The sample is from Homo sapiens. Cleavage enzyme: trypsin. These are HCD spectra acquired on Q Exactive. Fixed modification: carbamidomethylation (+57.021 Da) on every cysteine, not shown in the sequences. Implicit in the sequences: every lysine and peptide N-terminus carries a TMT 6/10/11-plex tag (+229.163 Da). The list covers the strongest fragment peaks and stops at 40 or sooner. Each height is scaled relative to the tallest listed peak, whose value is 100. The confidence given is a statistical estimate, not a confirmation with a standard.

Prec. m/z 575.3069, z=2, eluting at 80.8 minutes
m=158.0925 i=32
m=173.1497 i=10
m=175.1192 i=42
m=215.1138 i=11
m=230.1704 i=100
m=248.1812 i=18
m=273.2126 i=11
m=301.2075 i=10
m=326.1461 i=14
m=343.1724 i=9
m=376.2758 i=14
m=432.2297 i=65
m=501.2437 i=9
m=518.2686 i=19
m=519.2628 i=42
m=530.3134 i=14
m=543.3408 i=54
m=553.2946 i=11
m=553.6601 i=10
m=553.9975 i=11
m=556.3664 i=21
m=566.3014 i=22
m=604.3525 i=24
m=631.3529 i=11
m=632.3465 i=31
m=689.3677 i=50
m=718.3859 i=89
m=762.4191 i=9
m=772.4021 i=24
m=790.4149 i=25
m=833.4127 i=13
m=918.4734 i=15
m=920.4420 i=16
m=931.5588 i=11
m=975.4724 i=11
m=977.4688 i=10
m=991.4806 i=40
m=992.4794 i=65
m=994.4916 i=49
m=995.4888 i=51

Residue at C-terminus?
The residue is arginine (R).

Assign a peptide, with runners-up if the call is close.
{"SDSLGTQGR": "99%"}

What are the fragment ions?
158.0925: y1-NH3+, 175.1192: y1+, 215.1138: y2-NH3+, 230.1704: cleaved tag, 343.1724: y3-NH3+, 432.2297: b2+, 518.2686: y5+, 519.2628: b3+, 566.3014: parent-H2O++, 604.3525: a4+, 631.3529: y6+, 632.3465: b4+, 689.3677: b5+, 718.3859: y7+, 762.4191: a6+, 772.4021: b6-H2O+, 790.4149: b6+, 833.4127: y8+, 918.4734: b7+

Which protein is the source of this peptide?
Protein FAM83H (FAM83H, Q6ZRV2), residues 1096 to 1104.